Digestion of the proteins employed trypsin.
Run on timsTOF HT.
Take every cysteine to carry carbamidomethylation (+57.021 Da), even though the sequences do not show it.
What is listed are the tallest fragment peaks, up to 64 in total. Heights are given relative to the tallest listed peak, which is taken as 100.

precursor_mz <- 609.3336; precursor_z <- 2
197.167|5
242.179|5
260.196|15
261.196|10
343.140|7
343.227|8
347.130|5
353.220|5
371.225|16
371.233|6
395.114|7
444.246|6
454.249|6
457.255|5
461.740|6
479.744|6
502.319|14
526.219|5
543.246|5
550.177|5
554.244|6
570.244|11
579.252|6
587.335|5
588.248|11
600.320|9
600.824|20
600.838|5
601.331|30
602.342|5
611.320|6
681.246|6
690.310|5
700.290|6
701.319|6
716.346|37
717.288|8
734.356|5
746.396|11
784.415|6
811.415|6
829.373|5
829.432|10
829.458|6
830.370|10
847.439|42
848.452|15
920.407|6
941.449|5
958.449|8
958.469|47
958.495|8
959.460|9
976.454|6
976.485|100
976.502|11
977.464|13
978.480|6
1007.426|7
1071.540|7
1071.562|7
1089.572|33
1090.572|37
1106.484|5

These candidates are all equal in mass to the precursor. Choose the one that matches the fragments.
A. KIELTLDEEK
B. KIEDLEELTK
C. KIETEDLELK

C, namely KIETEDLELK.

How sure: 99%
Assignments:
260.196 → y2
353.220 → b3-H2O
371.233 → b3
479.744 → b8++
502.319 → y4
600.320 → precursor-H2O++
600.824 → precursor-NH3++
601.331 → b5
716.346 → b6
746.396 → y6
811.415 → b7-H2O
829.432 → b7
847.439 → y7
941.449 → b8-NH3
958.469 → b8
959.460 → y8-NH3
976.485 → y8
1071.562 → b9
1089.572 → y9
1090.572 → y9 isotope